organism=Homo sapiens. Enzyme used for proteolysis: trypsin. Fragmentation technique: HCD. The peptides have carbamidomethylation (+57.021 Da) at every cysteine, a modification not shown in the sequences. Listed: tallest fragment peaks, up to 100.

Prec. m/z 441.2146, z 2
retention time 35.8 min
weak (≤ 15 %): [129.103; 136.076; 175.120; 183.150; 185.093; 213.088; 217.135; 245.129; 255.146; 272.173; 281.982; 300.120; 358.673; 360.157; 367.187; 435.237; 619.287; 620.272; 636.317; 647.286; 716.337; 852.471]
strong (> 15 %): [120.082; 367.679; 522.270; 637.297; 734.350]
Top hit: FPN[Deamidated]SYPR 99%
PTMs: deamidation on N3
Calculated mass: 880.4079 Da
Error: +7.6 ppm
Matched intensity: 95%
Backbone bonds with an ion: 6 of 6
Stretches of unproven order: none
Ion assignments:
| m/z | ion |
|---|---|
| 120.082 | imm F |
| 136.076 | imm Y |
| 175.120 | y(1) |
| 185.093 | int(PN[Deamidated]-CO) |
| 213.088 | int(PN[Deamidated]) |
| 217.135 | a(2) |
| 245.129 | b(2) |
| 255.146 | y(2)-NH3 |
| 272.173 | y(2) |
| 300.120 | int(PN[Deamidated]S) |
| 358.673 | y(6)-H2O 2+ |
| 360.157 | b(3) |
| 367.679 | y(6) 2+ |
| 435.237 | y(3) |
| 522.270 | y(4) |
| 619.287 | y(5)-H2O |
| 620.272 | y(5)-NH3 |
| 637.297 | y(5) |
| 716.337 | y(6)-H2O |
| 734.350 | y(6) |